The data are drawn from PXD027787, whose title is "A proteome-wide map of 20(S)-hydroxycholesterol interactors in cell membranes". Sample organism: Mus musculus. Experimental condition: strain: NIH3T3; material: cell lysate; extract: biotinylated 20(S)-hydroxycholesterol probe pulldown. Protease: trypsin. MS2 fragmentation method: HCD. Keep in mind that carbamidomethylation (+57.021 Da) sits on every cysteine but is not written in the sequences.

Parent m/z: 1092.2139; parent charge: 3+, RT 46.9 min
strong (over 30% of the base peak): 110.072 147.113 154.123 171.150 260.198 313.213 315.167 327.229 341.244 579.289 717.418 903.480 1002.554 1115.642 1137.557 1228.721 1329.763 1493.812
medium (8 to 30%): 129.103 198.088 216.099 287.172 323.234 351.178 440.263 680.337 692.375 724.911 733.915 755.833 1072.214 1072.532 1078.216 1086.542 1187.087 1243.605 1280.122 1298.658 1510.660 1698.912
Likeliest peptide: (carb)-TAVIDHHNYDVSDLGQHTLIVADTENLLK, less likely, 35% / another sequence or form, more likely than not, 65%
Explained peaks: 147.11: y1, 260.20: y2, 717.42: y6, 903.48: y8, 1002.55: y9, 1115.64: y10, 1228.72: y11, 1329.76: y12, 733.92: y13^2, 216.10: b2, 315.17: b3, 680.34: b6, 1510.66: b13, 755.83: b13^2, 129.10: y1-H2O, 724.91: y13-H2O^2, 198.09: b2-H2O, 287.17: a3, 1086.54: prec-NH3^3, 110.07: imm(H)